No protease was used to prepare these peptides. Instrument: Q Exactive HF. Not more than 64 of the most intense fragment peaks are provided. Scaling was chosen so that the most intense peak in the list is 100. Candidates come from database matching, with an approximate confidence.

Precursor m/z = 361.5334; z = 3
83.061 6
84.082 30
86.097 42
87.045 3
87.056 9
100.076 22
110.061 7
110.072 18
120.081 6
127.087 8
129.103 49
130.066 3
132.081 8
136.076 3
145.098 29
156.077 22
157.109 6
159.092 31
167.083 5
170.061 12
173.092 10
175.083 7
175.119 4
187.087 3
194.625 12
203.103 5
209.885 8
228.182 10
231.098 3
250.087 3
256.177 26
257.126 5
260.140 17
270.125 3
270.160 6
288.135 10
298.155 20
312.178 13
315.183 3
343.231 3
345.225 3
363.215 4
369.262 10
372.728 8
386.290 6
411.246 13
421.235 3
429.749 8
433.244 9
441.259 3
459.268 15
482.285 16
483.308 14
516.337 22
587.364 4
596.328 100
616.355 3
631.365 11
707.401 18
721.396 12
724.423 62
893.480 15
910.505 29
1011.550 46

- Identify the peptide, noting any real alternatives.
  ATWKNAVRH (0.99)

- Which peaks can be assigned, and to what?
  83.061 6 ?
84.082 30 imm. K-17
86.097 42 ?
87.045 3 ?
87.056 9 imm. N
100.076 22 ?
110.061 7 ?
110.072 18 imm. H
120.081 6 ?
127.087 8 ?
129.103 49 ?
130.066 3 ?
132.081 8 ?
136.076 3 ?
145.098 29 a2
156.077 22 y1
157.109 6 ?
159.092 31 imm. W
167.083 5 ?
170.061 12 ?
173.092 10 b2
175.083 7 ?
175.119 4 ?
187.087 3 ?
194.625 12 ?
203.103 5 ?
209.885 8 ?
228.182 10 internal VR-28
231.098 3 ?
250.087 3 ?
256.177 26 internal VR
257.126 5 ?
260.140 17 internal TW-28
270.125 3 internal TW-18
270.160 6 ?
288.135 10 internal TW
298.155 20 ?
312.178 13 y2
315.183 3 internal WK
343.231 3 ?
345.225 3 ?
363.215 4 ?
369.262 10 ?
372.728 8 ?
386.290 6 ?
411.246 13 y3
421.235 3 ?
429.749 8 ?
433.244 9 ?
441.259 3 internal NAVR
459.268 15 ?
482.285 16 y4
483.308 14 ?
516.337 22 ?
587.364 4 ?
596.328 100 y5
616.355 3 ?
631.365 11 ?
707.401 18 y6-17
721.396 12 ?
724.423 62 y6
893.480 15 y7-17
910.505 29 y7
1011.550 46 y8

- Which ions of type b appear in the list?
  b2.

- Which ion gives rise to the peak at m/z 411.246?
  At m/z 411.246 the ion is y3, which denotes the last 3 residues (VRH), charge 1+.

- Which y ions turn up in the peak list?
  y1, y2, y3, y4, y5, y6, y7 and y8.

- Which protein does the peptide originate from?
  Forkhead box protein P4 (FOXP4, Q8IVH2), residues 509 to 517 (not unique: other genes encoding it, 2).